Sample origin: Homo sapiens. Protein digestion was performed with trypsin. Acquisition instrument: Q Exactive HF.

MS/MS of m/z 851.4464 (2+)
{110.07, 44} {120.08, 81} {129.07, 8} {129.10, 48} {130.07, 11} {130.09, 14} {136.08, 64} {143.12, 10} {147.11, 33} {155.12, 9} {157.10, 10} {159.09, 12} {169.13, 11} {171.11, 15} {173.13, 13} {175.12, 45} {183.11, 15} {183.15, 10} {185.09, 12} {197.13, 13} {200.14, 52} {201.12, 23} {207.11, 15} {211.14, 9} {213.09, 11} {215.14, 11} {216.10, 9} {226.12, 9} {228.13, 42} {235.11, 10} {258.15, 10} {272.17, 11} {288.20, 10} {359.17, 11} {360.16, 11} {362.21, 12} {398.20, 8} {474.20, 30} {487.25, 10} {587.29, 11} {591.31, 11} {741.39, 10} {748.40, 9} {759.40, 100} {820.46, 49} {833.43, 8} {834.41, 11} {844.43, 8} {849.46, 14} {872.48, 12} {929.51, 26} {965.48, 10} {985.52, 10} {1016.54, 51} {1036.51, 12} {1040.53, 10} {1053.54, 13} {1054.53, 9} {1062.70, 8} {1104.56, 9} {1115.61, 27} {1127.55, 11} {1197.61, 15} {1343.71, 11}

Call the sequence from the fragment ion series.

The precursor has m/z 851.4464 and charge 2+, which gives a neutral mass of 1700.878 Da.

Take water plus a proton (19.018) as the start and read the y series from the C-terminus:
y1 147.11: +128.09 = K
y3 362.21: +215.10 = possibly N + T, or Q + S (order not shown)
y5 591.31: +229.10 = possibly Q + T (order not shown)
y7 759.40: +168.09 = possibly A + P (order not shown)
y8 872.48: +113.08 = L/I
y9 929.51: +57.03 = G
y10 1016.54: +87.03 = S
y11 1115.61: +99.07 = V
y13 1343.71: +228.10 = possibly D + L/I, or E + V, or M + P, or N + N (order not shown)
Beyond the last y ion, up to the whole peptide (MH+): 358.18 = an unread stretch

b series, read from the N-terminus, starting from a proton (1.007):
b2 228.13: +227.12 = possibly A + R, or L/I + N, or Q + V (order not shown)
b3 359.17: +131.04 = M
b4 474.20: +115.03 = D
b5 587.29: +113.09 = L/I
b 1040.53: +453.24 = an unread stretch

Across the two ladders, b 1040.53 to the complement of y 759.40: 97.04 = P
Across the two ladders, b 1040.53 to the complement of y 591.31: 71.05 = A

Together the steps give [gap 227.12]MDLVSGLPA[gap 229.10][gap 215.10]K, with each open stretch written as its mass. L stands for leucine or isoleucine, which have the same mass.

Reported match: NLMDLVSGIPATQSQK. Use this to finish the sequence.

227.12 Da is NL, whose residues add up to 227.127.
229.10 Da is TQ, whose residues add up to 229.106.
215.10 Da is SQ, whose residues add up to 215.091.
The whole peptide comes to 1700.877 Da, against 1700.878 measured.

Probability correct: 0.99
Interpreted peaks:
* 759.40 = y7
* 200.14 = a2
* 1016.54 = y10
* 129.10 = y1-18
* 228.13 = b2
* 147.11 = y1
* 474.20 = b4
* 1115.61 = y11
* 929.51 = y9
* 130.09 = y1-17
* 872.48 = y8
* 362.21 = y3
* 359.17 = b3
* 587.29 = b5
* 591.31 = y5
* 1343.71 = y13
* 1040.53 = b10
* 258.15 = y2-17
* 741.39 = y7-18
* 398.20 = int(PATQ)